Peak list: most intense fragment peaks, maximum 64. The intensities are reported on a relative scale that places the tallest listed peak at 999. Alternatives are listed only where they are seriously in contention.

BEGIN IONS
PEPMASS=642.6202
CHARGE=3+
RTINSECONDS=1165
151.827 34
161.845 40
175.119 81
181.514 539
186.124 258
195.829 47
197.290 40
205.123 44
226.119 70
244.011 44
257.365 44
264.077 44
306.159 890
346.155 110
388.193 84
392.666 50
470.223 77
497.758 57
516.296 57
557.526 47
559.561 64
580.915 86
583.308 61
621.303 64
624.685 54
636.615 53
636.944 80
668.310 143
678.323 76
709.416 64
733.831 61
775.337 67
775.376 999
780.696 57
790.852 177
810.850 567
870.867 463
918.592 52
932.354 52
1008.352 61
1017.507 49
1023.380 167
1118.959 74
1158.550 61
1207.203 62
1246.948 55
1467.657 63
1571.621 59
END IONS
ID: GKC[+57.0215]NMC[+57.0215]GTNKPGTVDMR [99%]
Chemical formula: C74H128N26O26S4 | Calculated monoisotopic mass: 1924.8376 Da | Error: +0.6 ppm | Intensity explained: 69% | Backbone bonds with an ion: 11 of 16 | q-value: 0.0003 | From protein: RNA binding protein (CHLRE_07g328400v5, A0A2K3DJP0) | Position in protein: 340-356 | Organism: Chlamydomonas reinhardtii | Precursor neutral mass: 1924.839 Da | Order taken from the database: G1-K2, C6-T8, T13-D15
Explained peaks: 775.376: y7+, 306.159: y2+, 810.850: b15++, 870.867: y15++, 186.124: b2+, 790.852: y14++, 1023.380: b9+, 668.310: y12++, 346.155: b3+, 580.915: y15+++, 388.193: y7++, 175.119: y1+, 636.944: p-NH3+++, 470.223: internal-PGTVD, 678.323: y6+, 621.303: y5+, 733.831: y13++, 1158.550: y11-NH3+, 636.615: p-H2O+++, 1017.507: y9+

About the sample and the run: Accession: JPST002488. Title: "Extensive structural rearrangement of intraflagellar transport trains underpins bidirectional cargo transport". The specimen is from Chlamydomonas reinhardtii. Experimental condition: strain: CC-4422 (dhc1b-3, mt+); genotype: dhc1b-3 temperature-sensitive dynein-2 heavy chain mutant; material: cilia; treatment: 34 °C for 10 hours, in situ DSSO cross-linking; medium: Tris-acetate-phosphate (TAP); extract: DSSO cross-linked peptides, size exclusion chromatography fraction; fraction: SEC B12. The proteins were cleaved with trypsin. Recorded on Orbitrap Eclipse.